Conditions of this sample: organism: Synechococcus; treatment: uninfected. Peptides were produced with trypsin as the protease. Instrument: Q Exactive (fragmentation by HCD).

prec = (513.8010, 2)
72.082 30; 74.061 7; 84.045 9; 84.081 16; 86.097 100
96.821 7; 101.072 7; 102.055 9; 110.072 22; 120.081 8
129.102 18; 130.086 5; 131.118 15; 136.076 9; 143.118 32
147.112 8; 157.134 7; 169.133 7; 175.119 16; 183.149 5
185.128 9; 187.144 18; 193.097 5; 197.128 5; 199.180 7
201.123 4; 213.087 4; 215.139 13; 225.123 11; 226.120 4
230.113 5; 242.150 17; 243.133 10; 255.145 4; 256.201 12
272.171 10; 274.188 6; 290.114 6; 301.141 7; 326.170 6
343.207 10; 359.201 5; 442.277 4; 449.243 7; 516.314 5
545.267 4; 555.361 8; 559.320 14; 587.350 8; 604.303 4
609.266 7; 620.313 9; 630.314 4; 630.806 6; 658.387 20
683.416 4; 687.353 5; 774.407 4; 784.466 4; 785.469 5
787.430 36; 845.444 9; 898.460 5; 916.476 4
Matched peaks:
m/z 86.097: L/I immonium
m/z 72.082: V immonium
m/z 175.119: y1
m/z 215.139: a2
m/z 225.123: b2-H2O
m/z 343.207: y3
m/z 243.133: b2
m/z 84.045: E-H2O immonium
m/z 102.055: E immonium
m/z 555.361: y5
m/z 74.061: T immonium
m/z 101.072: Q immonium
m/z 326.170: b3-H2O
m/z 784.466: y7
m/z 442.277: y4
m/z 683.416: y6
Call: LETQLVPAR (prob. 98%)
Chemical formula: C45H79N13O14
Calculated mass: 1025.5869 Da
Error: +0.5 ppm
Intensity explained: 36%
Cleavages seen: 6 of 8
Observed mass: 1025.587 Da